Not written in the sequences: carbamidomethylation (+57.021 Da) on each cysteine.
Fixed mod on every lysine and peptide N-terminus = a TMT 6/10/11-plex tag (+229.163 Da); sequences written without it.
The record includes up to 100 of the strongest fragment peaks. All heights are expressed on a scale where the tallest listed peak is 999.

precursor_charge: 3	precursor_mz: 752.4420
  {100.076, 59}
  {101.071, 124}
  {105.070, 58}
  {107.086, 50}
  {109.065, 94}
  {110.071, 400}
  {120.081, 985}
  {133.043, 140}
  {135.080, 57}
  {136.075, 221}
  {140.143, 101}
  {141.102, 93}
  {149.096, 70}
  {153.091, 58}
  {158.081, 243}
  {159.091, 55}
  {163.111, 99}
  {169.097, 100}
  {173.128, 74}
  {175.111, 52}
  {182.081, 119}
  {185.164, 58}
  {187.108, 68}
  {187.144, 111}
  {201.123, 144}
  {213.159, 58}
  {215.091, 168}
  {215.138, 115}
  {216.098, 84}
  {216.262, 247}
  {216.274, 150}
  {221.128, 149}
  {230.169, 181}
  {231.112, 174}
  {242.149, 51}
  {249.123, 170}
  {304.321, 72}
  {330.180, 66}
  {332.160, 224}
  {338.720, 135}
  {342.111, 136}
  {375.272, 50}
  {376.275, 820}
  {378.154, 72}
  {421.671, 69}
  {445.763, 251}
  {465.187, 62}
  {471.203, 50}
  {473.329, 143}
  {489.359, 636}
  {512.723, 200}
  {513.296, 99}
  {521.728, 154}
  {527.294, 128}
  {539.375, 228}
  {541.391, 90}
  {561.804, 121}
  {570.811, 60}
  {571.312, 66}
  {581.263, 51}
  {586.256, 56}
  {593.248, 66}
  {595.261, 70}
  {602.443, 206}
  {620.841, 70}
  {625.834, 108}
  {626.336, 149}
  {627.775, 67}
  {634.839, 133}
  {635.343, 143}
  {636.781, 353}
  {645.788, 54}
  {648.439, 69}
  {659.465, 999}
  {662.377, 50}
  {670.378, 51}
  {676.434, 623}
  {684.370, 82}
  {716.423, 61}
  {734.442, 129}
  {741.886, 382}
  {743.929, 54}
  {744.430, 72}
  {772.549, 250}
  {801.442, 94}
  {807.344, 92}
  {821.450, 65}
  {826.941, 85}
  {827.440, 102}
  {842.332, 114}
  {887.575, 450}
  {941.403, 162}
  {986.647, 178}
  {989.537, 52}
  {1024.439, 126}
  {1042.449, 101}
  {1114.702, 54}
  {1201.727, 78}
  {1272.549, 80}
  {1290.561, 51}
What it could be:
1. VVLHPN[Deamidated]YSQVDIGLIK at M+1: 90%
Modified residues: deamidation on N6
Formula: C99[13C]8H174N22[15N]2O28
Calculated monoisotopic mass: 2253.3138 Da
Backbone bonds with an ion: 11 of 15
Protein's organism: Homo sapiens
Annotated peaks: 101.071 immonium Q, 110.071 immonium H, 136.075 immonium Y, 230.169 intact tag, 376.275 y1, 445.763 b6++, 489.359 y2, 527.294 b7++, 541.391 b3, 561.804 b8-H2O++, 570.811 b8++, 571.312 b8++ M+1, 602.443 y3, 625.834 b9-H2O++, 626.336 b9-NH3++, 634.839 b9++, 635.343 b9++ M+1, 659.465 y4, 684.370 b10++, 741.886 b11++, 772.549 y5, 826.941 b13++, 827.440 b13++ M+1, 887.575 y6, 986.647 y7, 1114.702 y8, 1201.727 y9

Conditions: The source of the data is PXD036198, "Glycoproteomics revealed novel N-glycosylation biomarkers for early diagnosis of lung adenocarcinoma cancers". Sample organism: Homo sapiens. Plasma digested with trypsin, TMT 10plex labelled, high-pH fractionated, HILIC N-glycopeptide enrichment, PNGase F deglycosylation, C18 desalting; nanoLC-MS/MS on Q Exactive HF-X, data-dependent HCD top 20. The sample: material: blood plasma; extract: HILIC-enriched N-glycopeptides, deglycosylated with PNGase F; mixed groups: stage I lung adenocarcinoma and healthy controls. Protein cleavage by trypsin. Fragmentation: HCD.